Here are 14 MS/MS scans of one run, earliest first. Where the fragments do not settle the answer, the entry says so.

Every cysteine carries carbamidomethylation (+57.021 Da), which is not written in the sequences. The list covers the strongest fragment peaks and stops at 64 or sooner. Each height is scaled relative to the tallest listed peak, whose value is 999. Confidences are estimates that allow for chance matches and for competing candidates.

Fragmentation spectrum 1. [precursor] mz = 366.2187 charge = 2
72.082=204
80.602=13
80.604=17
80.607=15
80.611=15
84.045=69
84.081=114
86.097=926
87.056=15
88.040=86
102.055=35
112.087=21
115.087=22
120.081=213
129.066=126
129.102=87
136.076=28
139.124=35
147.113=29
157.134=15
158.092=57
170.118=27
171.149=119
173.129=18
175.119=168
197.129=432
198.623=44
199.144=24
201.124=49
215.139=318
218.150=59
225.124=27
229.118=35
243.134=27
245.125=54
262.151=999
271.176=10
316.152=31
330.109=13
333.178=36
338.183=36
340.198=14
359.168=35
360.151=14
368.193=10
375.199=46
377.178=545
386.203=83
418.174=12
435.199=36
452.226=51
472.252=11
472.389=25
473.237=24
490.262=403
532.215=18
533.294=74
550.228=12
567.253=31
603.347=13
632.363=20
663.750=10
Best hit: VVSLDAK, 0.70
Measured neutral mass: 730.423 Da
Fragment matches: 86.097 (immonium L/I), 72.082 (immonium V), 171.149 (a2), 84.081 (immonium K-NH3), 129.102 (y1-H2O), 88.040 (immonium D), 533.294 (y5), 218.150 (y2), 201.124 (y2-NH3), 333.178 (y3), 316.152 (y3-NH3), 147.113 (y1), 199.144 (b2), 632.363 (y6)
Looks chimeric with: KAADFDNYR (3+, m/z 367.18): 175.119 (y1), 271.176 (b3), 338.183 (y2), 386.203 (b4), 452.226 (y3), 567.253 (y4)

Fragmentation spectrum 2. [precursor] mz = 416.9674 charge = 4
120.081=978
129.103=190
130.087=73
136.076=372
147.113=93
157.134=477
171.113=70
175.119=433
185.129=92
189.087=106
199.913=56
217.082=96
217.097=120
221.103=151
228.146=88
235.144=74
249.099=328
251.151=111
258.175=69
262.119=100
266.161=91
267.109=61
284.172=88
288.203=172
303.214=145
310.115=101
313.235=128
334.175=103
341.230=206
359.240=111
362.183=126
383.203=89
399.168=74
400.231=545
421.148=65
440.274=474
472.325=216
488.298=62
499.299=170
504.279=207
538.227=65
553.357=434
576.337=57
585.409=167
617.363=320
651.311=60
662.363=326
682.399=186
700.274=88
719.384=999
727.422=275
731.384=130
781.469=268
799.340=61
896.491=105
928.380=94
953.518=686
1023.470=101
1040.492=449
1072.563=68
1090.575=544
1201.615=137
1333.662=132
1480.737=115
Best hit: no confident match
Measured neutral mass: 1663.840 Da
Seems to contain ions of: IGYVPQR (2+, m/z 416.74): 171.113 (b2), 175.119 (y1), 334.175 (b3), 400.231 (y3), 499.299 (y4), 662.363 (y5), 719.384 (y6)

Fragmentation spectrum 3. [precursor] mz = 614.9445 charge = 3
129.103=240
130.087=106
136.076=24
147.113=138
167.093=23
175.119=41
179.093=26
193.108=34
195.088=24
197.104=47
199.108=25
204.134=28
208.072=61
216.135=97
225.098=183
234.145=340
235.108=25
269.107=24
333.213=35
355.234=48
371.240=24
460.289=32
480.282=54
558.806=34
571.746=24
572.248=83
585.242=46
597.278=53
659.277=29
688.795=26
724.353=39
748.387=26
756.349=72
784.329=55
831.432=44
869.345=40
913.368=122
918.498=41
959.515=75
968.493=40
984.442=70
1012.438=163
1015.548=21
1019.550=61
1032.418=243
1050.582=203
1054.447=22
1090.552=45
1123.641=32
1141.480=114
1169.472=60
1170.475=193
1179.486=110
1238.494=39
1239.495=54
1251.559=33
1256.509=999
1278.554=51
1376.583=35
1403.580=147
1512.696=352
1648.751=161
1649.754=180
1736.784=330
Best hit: unassigned
Measured neutral mass: 1841.812 Da

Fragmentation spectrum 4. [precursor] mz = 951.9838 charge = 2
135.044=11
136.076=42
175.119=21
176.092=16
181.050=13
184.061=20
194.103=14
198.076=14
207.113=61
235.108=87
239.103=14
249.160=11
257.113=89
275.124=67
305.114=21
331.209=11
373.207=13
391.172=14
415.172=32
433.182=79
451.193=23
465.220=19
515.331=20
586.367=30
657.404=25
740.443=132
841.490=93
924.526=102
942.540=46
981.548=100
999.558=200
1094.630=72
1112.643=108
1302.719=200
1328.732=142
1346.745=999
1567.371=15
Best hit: none found
Measured neutral mass: 1901.953 Da

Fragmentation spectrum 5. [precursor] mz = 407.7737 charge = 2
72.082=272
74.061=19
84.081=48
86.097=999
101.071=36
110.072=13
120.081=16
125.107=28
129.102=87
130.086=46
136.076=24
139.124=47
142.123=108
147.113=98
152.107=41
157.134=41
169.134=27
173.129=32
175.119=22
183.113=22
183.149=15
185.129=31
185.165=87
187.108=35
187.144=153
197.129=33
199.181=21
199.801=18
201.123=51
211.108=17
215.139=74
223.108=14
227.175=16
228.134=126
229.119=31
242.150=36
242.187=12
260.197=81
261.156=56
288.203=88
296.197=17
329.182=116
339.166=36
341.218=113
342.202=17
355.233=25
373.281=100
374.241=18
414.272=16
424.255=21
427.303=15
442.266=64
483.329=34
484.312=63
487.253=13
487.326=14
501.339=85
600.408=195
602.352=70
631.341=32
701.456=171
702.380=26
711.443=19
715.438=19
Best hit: LTVQLLK, 0.98
Formula: C38H71N9O10
Error: +0.6 ppm
Explained intensity: 76%
Measured neutral mass: 813.533 Da
Fragment matches: 86.097 (immonium L/I), 72.082 (immonium V), 600.408 (y5), 701.456 (y6), 187.144 (a2), 228.134 (internal-VQ), 329.182 (internal-TVQ), 341.218 (internal-VQL), 373.281 (y3), 147.113 (y1), 129.102 (y1-H2O), 501.339 (y4), 260.197 (y2), 215.139 (b2), 442.266 (b4), 484.312 (y4-NH3), 201.123 (internal-TV), 84.081 (immonium K-NH3), 130.086 (y1-NH3), 242.150 (internal-QL), 101.071 (immonium Q), 483.329 (y4-H2O), 197.129 (b2-H2O), 173.129 (internal-TV-CO), 355.233 (internal-QLL), 183.113 (internal-TV-H2O), 424.255 (b4-H2O), 199.181 (internal-LL-CO), 74.061 (immonium T), 296.197 (b3-H2O), 227.175 (internal-LL), 414.272 (a4), 242.187 (y2-H2O)

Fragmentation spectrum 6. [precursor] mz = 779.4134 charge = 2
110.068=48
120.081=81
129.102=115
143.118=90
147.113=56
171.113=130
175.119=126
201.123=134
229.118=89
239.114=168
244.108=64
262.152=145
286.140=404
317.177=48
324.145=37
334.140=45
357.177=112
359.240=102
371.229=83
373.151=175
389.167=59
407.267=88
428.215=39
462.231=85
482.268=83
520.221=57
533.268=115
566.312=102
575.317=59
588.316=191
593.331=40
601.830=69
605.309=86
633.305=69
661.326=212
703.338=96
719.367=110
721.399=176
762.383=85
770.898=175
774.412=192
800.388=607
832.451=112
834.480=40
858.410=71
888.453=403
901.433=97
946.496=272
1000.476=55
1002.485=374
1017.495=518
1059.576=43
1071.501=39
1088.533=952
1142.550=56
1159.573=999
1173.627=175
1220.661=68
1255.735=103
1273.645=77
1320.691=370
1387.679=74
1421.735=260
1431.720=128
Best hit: unassigned
Measured neutral mass: 1556.812 Da
Seems to contain ions of: KNIVEHIEVSALTTPDNDLAR (3+, m/z 779.08): 175.119 (y1), 359.240 (y3), 703.338 (y6), 721.399 (b6), 800.388 (y7), 834.480 (b7), 901.433 (y8), 1002.485 (y9), 1220.661 (b11), 1273.645 (y12)

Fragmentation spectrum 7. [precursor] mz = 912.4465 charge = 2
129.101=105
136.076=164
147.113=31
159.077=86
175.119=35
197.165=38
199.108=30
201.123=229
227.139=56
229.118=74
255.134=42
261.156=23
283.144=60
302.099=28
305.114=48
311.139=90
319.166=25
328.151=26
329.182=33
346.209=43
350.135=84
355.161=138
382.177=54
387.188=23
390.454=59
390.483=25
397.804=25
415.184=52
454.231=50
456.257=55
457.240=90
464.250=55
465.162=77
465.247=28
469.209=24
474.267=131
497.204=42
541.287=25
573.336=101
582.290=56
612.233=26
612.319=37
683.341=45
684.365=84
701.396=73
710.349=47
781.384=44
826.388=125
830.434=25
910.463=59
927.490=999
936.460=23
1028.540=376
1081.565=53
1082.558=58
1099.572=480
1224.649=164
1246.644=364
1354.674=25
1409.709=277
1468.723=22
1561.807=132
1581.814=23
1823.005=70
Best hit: none found
Measured neutral mass: 1822.878 Da

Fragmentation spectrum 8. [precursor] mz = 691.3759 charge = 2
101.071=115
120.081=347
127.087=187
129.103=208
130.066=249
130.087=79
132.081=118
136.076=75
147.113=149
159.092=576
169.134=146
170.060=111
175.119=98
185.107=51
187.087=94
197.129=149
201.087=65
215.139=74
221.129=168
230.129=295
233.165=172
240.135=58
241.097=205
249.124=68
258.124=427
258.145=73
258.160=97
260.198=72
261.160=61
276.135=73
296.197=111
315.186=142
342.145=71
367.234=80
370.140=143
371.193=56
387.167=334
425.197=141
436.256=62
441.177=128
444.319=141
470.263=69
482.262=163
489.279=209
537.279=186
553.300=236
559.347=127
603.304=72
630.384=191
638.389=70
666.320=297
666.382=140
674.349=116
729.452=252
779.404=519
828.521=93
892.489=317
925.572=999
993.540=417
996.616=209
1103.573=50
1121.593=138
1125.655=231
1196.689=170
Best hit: LFQTLIESQFR, 0.98
Formula: C64H100N16O18
Error: -2.1 ppm
Explained intensity: 24%
Measured neutral mass: 1380.737 Da
Fragment matches: 779.404 (y6), 993.540 (y8), 120.081 (immonium F), 892.489 (y7), 666.320 (y5), 537.279 (y4), 233.165 (a2), 1121.593 (y9), 101.071 (immonium Q), 175.119 (y1), 261.160 (b2)
Looks chimeric with: WAEAPVVADALLK (2+, m/z 691.89): 147.113 (y1), 258.124 (b2), 260.198 (y2), 387.167 (b3), 444.319 (y4), 559.347 (y5), 630.384 (y6), 729.452 (y7), 828.521 (y8), 925.572 (y9), 996.616 (y10), 1125.655 (y11), 1196.689 (y12)

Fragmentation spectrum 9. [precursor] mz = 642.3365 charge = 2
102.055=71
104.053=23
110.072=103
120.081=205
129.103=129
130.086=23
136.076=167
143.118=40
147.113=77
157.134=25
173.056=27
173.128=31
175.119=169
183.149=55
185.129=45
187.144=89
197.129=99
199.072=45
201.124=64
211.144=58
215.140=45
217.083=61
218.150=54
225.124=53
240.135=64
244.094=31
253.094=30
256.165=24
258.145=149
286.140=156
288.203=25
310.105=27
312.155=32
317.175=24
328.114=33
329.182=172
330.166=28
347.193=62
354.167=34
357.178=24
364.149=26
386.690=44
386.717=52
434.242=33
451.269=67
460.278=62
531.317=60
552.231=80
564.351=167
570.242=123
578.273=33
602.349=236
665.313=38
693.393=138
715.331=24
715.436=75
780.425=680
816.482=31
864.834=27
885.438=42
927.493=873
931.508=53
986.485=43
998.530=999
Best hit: unassigned
Measured neutral mass: 1282.658 Da

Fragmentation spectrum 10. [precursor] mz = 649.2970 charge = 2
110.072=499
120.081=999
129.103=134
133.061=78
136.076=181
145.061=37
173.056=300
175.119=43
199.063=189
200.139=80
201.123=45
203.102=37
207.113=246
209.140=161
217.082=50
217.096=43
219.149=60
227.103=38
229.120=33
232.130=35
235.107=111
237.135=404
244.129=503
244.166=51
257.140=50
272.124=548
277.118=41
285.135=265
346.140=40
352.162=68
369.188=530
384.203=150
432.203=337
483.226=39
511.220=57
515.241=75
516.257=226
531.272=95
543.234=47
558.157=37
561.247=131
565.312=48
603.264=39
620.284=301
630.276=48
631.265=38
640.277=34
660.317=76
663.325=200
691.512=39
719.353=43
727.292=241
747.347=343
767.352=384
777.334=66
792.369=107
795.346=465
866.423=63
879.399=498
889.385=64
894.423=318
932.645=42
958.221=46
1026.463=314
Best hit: unidentified
Measured neutral mass: 1296.579 Da

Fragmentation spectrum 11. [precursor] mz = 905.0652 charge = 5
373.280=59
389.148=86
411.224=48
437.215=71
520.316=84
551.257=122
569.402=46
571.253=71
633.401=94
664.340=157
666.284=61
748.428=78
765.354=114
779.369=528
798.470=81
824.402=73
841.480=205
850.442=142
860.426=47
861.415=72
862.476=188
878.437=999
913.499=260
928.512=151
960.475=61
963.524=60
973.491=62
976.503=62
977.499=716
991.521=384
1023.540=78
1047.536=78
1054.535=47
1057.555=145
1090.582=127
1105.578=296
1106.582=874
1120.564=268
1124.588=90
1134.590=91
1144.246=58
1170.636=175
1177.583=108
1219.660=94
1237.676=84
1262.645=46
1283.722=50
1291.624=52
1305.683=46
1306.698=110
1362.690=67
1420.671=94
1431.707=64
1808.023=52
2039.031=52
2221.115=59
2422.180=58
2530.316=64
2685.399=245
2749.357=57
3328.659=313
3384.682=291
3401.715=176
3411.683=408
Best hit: unassigned
Measured neutral mass: 4520.290 Da

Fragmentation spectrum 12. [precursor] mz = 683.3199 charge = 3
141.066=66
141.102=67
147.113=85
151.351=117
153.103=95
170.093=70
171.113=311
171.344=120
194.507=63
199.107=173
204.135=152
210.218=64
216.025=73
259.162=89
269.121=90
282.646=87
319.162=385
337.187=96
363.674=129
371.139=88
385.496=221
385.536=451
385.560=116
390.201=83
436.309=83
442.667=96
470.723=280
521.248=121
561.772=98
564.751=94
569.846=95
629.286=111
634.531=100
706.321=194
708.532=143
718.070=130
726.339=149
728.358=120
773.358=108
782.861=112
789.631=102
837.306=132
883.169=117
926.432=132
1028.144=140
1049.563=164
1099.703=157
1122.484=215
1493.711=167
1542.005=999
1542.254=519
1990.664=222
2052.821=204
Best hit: unknown
Measured neutral mass: 2046.938 Da

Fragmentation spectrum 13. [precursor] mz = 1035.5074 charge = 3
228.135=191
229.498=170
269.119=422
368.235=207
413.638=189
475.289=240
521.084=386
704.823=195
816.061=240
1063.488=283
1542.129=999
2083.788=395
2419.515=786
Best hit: unknown
Measured neutral mass: 3103.500 Da

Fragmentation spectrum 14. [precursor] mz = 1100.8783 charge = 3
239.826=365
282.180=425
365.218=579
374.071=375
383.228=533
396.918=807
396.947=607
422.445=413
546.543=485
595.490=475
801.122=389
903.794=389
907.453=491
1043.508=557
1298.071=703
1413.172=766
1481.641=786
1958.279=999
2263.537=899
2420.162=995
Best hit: no reliable match
Measured neutral mass: 3299.613 Da

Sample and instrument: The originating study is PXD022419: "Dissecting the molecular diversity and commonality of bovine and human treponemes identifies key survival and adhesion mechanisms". Experimental condition: organism: Treponema phagedenis; material: cell pellet. Proteins were proteolysed with trypsin. Analysis was carried out on Q Exactive.